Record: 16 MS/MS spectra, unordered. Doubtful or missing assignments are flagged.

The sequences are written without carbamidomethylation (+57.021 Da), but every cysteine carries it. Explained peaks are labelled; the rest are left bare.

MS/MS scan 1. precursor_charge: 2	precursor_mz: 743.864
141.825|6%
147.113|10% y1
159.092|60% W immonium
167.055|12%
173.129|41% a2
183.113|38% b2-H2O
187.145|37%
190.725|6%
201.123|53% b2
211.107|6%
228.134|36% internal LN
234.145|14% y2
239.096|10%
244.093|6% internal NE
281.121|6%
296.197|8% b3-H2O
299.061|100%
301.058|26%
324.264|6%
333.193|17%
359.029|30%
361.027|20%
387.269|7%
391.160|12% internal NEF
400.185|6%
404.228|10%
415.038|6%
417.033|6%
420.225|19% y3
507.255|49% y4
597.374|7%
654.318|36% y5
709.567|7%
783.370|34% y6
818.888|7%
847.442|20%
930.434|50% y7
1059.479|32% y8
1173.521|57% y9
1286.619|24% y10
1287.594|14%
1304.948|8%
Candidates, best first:
1. VTLNEFEFSWSK: secure, 99%
Modifications: none
Formula: C70H99N15O21
Calculated mass: 1485.7140 Da
Protein: ATP-dependent RNA helicase (B0511.6, O61815)
Protein positions: 435-446
Observed mass: 1485.713 Da

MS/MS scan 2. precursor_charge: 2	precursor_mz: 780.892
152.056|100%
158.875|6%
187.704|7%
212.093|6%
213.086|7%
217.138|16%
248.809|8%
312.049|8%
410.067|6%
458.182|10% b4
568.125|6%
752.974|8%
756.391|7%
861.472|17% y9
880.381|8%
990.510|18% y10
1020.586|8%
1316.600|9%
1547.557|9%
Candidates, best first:
1. IDNDLEGGLDTVATK: uncertain, 60%
Observed mass: 1559.769 Da

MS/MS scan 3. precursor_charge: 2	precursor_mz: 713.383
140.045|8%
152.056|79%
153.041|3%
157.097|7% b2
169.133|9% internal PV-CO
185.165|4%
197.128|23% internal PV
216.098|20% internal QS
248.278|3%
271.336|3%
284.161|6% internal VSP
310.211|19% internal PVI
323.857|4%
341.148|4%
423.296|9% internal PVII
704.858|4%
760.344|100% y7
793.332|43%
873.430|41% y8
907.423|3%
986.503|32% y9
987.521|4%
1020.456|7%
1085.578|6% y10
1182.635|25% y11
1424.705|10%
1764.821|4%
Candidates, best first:
1. GVSPVIIPDEQSGK: probable, 90%
Modifications: none
Formula: C62H104N16O22
Calculated mass: 1424.7511 Da
Protein: Glutamate carboxypeptidase 2 homolog (gcp-2.1, P91406)
Protein positions: 150-163
Observed mass: 1424.751 Da

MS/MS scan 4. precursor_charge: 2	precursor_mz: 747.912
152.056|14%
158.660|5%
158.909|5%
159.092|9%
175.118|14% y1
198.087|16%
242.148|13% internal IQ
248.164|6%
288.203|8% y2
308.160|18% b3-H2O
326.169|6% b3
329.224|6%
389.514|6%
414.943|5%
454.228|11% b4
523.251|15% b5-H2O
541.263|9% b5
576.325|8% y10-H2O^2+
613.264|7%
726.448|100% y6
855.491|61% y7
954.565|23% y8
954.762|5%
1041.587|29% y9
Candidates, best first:
1. (-17.03)-QTIQSVEPEIVLR: secure, 99%
Modifications: cyclisation to pyroglutamate on the N-terminus
Formula: C66H111N17O22
Calculated mass: 1493.8090 Da
Protein: Helicase ATP-binding domain-containing protein (drh-3, Q93413)
Protein positions: 734-746
Observed mass: 1493.809 Da

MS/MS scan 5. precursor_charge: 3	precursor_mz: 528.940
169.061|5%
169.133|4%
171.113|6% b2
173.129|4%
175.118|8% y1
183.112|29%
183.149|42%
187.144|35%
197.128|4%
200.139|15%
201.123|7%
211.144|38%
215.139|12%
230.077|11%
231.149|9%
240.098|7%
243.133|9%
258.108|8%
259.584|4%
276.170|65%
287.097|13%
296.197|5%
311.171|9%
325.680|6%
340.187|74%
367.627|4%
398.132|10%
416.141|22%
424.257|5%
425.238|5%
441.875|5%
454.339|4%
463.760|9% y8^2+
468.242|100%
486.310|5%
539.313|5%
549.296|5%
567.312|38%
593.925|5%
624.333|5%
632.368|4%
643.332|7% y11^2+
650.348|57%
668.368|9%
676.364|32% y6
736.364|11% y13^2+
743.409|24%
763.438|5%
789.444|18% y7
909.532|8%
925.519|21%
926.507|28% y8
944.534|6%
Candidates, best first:
1. LGEIMDHLSETAIR: probable, 90%
Modifications: none
Formula: C67H113N19O23S
Calculated mass: 1583.7977 Da
Protein: DRIM domain-containing protein (utp-20, Q19545)
Protein positions: 2177-2190
Observed mass: 1583.798 Da

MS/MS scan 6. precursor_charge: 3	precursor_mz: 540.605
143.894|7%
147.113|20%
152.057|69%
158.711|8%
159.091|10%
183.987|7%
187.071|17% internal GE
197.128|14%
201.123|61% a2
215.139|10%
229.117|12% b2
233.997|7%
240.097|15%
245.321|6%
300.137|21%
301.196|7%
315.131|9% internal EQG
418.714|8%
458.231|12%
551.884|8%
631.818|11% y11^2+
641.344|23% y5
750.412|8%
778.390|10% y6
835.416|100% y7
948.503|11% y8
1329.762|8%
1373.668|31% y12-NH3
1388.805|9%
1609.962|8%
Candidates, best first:
1. VEQGEQLGHAFTFR as its M+1 isotope: probable, 90%
Modifications: none
Formula: C72H107N21O22
Calculated mass: 1617.7900 Da
Observed mass: 1618.793 Da (M+1 peak)

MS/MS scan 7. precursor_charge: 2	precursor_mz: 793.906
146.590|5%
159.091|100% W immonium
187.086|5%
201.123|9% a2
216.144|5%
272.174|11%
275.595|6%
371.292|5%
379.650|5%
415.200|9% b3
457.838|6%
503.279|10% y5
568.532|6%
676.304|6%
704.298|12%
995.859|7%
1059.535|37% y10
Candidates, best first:
1. DLWLNEEAIADAVK: uncertain, 60%
Observed mass: 1585.797 Da

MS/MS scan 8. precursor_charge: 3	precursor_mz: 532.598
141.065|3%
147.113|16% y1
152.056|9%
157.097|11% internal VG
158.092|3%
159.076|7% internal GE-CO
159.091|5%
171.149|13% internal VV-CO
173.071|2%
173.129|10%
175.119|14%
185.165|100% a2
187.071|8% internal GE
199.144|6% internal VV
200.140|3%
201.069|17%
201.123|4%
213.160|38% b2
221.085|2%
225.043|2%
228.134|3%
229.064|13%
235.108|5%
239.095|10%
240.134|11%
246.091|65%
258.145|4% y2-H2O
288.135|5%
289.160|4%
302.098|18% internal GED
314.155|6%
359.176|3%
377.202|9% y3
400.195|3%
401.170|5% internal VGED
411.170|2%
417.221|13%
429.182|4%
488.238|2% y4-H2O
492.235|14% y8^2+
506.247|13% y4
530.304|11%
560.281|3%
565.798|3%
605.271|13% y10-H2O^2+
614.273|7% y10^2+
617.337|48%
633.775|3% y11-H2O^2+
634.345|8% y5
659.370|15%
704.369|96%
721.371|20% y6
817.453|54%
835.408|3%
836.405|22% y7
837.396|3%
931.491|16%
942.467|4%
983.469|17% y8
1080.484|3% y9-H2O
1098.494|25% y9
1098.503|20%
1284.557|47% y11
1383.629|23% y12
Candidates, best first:
1. IVVGEDFDSKETEK: secure, 99%
Modifications: none
Formula: C69H110N16O27
Calculated mass: 1594.7726 Da
Protein: CSD domain-containing protein (cey-3, P91398)
Protein positions: 160-173
Observed mass: 1594.772 Da

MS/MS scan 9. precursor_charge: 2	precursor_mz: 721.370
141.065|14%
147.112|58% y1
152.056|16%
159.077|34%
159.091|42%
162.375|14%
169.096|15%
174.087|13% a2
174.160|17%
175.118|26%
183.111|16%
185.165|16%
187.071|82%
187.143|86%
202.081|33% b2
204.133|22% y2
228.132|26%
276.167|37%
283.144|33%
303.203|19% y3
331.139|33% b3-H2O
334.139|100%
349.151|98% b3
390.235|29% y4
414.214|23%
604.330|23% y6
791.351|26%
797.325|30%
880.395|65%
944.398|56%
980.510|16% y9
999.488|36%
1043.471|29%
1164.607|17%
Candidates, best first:
1. NSFLNYVDVSVGK: secure, 99%
Modifications: none
Formula: C65H100N16O21
Calculated mass: 1440.7249 Da
Protein: WD repeat-containing protein 46 (wdr-46, Q19873)
Protein positions: 269-281
Observed mass: 1440.725 Da

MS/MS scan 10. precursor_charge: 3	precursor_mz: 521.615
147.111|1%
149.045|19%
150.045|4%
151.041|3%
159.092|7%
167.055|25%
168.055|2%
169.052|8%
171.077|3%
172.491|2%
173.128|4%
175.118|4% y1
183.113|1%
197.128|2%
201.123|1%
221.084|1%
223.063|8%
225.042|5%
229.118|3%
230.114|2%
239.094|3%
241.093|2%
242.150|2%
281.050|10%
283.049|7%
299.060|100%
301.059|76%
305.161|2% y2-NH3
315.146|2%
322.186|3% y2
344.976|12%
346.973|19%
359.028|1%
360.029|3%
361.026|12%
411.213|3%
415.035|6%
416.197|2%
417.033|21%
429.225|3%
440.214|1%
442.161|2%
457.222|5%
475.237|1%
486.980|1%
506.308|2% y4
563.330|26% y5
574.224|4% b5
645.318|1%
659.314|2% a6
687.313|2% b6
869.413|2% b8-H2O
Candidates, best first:
1. TDYHGILSLGAIFR: probable, 90%
Modifications: none
Formula: C72H111N19O20
Calculated mass: 1561.8253 Da
Protein: Uncharacterized protein T20B12.3 (T20B12.3, P41843)
Protein positions: 243-256
Observed mass: 1561.823 Da

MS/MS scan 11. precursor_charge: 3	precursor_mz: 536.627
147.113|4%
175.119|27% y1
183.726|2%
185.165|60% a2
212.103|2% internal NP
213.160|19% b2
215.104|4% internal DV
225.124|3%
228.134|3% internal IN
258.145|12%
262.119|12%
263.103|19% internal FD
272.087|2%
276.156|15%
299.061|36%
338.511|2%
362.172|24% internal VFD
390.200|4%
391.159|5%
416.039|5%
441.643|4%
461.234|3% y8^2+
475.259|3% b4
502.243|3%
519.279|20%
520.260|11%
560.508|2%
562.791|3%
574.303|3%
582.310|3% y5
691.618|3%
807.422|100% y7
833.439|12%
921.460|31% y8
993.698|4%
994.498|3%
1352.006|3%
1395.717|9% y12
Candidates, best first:
1. LVFDVINPQHQAAR: probable, 90%
Modifications: none
Formula: C72H114N22O20
Calculated mass: 1606.8580 Da
Protein: Structural maintenance of chromosomes protein 1 (him-1, O01789)
Protein positions: 606-619
Observed mass: 1606.859 Da

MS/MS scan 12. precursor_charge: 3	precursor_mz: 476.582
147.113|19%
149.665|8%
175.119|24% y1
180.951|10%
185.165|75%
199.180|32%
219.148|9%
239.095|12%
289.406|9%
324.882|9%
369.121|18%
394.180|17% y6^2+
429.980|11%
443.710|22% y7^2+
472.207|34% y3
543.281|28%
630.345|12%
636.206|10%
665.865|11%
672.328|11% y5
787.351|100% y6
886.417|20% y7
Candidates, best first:
1. ESVILVDTVCHR: probable, 90%
Modifications: only the fixed ones
Formula: C60H102N18O20S
Calculated mass: 1426.7238 Da
Protein: WD_REPEATS_REGION domain-containing protein (CELE_Y45F10D.7, O62477)
Protein positions: 567-578
Observed mass: 1426.724 Da

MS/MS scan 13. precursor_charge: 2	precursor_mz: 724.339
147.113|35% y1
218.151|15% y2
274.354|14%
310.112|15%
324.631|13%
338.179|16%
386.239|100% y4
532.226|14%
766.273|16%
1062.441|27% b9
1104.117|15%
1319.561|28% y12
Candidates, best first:
1. KSEEGESWEPAAK: probable, 90%
Modifications: none
Formula: C62H94N16O24
Calculated mass: 1446.6627 Da
Protein: Asparagine--tRNA ligase, cytoplasmic (nars-1, Q19722)
Protein positions: 44-56
Observed mass: 1446.663 Da

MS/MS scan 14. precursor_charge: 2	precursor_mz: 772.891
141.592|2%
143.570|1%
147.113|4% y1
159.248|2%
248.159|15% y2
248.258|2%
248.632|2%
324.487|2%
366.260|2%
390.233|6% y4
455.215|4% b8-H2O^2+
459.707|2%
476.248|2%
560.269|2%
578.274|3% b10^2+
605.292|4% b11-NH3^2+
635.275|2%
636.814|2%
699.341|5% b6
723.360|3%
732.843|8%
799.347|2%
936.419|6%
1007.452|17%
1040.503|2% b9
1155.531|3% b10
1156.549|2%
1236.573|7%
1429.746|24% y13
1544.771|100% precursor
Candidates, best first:
1. DGQRIEPMLDAATK: probable, 90%
Modifications: none
Formula: C64H109N19O23S
Calculated mass: 1543.7664 Da
Protein: DNA topoisomerase 2 top-2 (top-2, Q23670)
Protein positions: 1271-1284
Observed mass: 1543.767 Da

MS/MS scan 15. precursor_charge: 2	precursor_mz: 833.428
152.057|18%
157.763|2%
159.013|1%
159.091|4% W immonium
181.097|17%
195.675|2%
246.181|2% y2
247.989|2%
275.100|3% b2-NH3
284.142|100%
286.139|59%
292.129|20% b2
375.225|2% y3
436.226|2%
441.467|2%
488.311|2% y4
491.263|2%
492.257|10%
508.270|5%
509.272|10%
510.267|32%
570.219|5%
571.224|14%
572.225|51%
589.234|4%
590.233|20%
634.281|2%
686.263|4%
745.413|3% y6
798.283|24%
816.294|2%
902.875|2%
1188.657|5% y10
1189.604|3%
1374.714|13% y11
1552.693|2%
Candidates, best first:
1. YQWTQTLQELEVK: probable, 90%
Modifications: none
Formula: C76H116N18O24
Calculated mass: 1664.8410 Da
Protein: Nuclear migration protein nudC (nud-1, G5EE74)
Protein positions: 161-173
Observed mass: 1664.841 Da

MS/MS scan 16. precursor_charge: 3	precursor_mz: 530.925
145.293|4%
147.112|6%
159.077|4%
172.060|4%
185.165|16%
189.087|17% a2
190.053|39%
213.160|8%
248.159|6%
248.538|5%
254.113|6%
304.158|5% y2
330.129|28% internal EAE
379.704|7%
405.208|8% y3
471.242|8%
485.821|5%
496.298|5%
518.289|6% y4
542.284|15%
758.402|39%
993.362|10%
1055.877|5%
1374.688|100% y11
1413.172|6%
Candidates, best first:
1. SEAERELEELTER: probable, 90%
Modifications: none
Formula: C64H107N19O28
Calculated mass: 1589.7533 Da
Protein: Myosin-3 (myo-3, P12844)
Protein positions: 1150-1162
Observed mass: 1589.753 Da

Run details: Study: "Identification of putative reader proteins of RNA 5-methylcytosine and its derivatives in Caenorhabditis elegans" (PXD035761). The analysed material came from Caenorhabditis elegans. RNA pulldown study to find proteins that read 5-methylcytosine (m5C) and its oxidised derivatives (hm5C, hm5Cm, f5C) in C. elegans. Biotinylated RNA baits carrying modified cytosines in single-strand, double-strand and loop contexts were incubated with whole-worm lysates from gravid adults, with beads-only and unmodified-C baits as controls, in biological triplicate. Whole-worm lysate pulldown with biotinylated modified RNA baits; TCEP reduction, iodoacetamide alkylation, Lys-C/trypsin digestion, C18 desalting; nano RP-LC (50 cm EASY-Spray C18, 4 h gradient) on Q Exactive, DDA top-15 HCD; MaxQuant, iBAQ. The digestion used trypsin. MS used: Q Exactive. The software merged each recognised isotope cluster into one peak at charge 1.